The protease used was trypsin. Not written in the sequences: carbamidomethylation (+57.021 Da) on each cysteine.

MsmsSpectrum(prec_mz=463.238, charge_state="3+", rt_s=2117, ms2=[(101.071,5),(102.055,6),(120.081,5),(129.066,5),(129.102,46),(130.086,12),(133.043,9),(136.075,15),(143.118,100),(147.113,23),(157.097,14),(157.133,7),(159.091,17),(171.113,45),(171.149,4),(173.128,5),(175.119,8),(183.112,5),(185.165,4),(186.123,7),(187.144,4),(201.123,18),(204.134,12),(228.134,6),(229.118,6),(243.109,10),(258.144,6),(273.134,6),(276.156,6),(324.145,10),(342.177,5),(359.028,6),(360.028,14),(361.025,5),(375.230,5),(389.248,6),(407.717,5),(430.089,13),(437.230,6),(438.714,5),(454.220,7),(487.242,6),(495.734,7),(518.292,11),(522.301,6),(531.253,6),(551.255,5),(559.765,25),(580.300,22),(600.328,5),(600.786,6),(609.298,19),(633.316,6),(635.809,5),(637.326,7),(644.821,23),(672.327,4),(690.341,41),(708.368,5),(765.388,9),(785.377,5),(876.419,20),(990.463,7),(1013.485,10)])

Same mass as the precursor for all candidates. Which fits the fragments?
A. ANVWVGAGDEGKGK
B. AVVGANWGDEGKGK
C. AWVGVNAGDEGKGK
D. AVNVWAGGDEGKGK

B
Matched b and y ions: 6 for A, 14 for B, 6 for C and 8 for D.

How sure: confident
Peak assignments: internal-GA-CO 101.071; E immonium 102.055; internal-GA 129.066; y1-H2O 129.102; y1-NH3 130.086; a2 143.118; y1 147.113; internal-VG 157.097; W immonium 159.091; b2 171.113; y2-H2O 186.123; y2 204.134; internal-VGA 228.134; internal-GAN 243.109; internal-VGAN 342.177; y4 389.248; y8++ 438.714; y9++ 495.734; y5 518.292; y10++ 531.253; y11-NH3++ 551.255; y11++ 559.765; y12-NH3++ 600.786; y12++ 609.298; y6 633.316; y7-H2O 672.327; y7 690.341; y8 876.419; y9 990.463